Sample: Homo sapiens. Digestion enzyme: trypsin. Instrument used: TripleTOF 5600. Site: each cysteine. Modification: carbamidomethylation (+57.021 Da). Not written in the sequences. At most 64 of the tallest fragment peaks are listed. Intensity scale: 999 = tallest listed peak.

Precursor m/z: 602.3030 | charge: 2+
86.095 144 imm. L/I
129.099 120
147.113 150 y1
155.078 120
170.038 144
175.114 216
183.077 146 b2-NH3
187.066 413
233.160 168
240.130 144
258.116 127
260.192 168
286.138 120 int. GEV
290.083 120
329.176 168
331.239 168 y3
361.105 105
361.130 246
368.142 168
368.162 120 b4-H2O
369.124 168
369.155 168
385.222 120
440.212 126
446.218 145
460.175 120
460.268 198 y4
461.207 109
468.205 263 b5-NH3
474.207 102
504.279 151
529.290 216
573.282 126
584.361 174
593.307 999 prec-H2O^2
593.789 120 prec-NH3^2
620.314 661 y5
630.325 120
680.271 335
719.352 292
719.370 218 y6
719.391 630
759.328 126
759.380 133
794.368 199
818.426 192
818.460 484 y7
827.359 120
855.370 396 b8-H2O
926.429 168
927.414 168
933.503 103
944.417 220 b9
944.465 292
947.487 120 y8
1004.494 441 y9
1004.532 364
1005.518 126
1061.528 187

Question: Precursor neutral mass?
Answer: (m/z − 1.00728) × 2 = 1202.591 Da.

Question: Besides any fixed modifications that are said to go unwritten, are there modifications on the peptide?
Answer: No reportable modification.

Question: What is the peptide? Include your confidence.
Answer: {"QAGEVVCEAIK": "confident"}

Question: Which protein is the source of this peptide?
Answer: Inositol monophosphatase 1 (IMPA1, P29218), residues 18 to 28.

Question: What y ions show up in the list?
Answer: y1, y3, y4, y5, y6, y7, y8 and y9.

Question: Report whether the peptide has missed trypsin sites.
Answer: Zero.